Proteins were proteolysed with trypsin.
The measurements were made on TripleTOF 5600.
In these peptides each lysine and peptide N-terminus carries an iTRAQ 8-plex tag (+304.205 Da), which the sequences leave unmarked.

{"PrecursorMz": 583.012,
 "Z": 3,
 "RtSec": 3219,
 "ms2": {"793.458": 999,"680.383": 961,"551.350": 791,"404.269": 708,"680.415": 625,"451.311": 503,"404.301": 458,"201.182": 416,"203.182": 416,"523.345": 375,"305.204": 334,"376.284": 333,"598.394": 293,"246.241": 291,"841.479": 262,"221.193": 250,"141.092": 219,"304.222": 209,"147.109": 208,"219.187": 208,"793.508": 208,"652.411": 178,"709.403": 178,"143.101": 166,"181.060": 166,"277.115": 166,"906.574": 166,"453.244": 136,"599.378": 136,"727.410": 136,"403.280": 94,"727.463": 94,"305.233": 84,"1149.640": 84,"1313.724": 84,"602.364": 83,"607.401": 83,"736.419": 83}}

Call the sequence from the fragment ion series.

A precursor at m/z 583.012 with charge 3+ means a neutral mass of 1746.014 Da.

y ions, from the C-terminus, starting at water plus a proton (19.018):
y1 451.311: +432.293 = K(+304.21)
y2 598.394: +147.083 = F
y4 841.479: +243.085 = a mass that would fit D + Q, or E + N, or G + W
End of the y ladder to MH+: 905.54 = a gap of unknown composition

Series: b; read from: N-terminus; start: a proton (1.007):
b1 404.269: +403.262 = V with the terminal +304.21
b2 551.350: +147.081 = F
b3 680.383: +129.033 = E
b4 793.458: +113.075 = L/I
b? 1149.640: +356.182 = a gap of unknown composition
MH+ - H2O - last b ion: 579.37 = a mass that would fit F + K(+304.21)

Across the two ladders, b 793.458 to the complement of y 841.479: 113.09 = L/I

These steps get as far as VFELL[243.085 Da]FK, leaving the gaps open. L stands for leucine or isoleucine, which have the same mass.

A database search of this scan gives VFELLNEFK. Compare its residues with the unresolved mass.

243.085 = NE (calculated 243.086)
Its calculated mass is 1746.018 Da, and the precursor gives 1746.014.

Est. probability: 99%
Ions assigned:
  277.115 internal FE
  305.204 cleaved tag
  376.284 a1
  404.269 b1
  451.311 y1
  523.345 a2
  551.350 b2
  598.394 y2
  652.411 a3
  680.383 b3
  709.403 y3-H2O
  727.410 y3
  793.458 b4
  841.479 y4
  906.574 b5
  1149.640 b7